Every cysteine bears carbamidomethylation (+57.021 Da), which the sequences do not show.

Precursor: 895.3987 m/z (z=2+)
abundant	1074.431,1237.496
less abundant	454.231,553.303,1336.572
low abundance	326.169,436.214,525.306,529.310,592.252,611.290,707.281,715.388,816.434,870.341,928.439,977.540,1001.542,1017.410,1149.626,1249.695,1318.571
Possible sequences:
1) (pyro)-QLTQVYGFYDECQR | 0.99
Formula: C79H112N20O26S; Mass error: +2.9 ppm; Backbone bonds with an ion: 8 of 13; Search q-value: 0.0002; Measured neutral mass: 1788.783 Da
Peak identities: 326.169: b3, 436.214: b4-H2O, 454.231: b4, 525.306: a5, 553.303: b5, 592.252: y4, 707.281: y5, 870.341: y6, 1017.410: y7, 1074.431: y8, 1237.496: y9, 1318.571: y10-H2O, 1336.572: y10

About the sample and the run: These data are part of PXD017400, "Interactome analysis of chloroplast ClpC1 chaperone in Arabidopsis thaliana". The sample comes from Arabidopsis thaliana. Experimental condition: material: rosette leaf, StrepTactin affinity eluate. The protein sample was treated with trypsin for digestion. MS used: Q Exactive.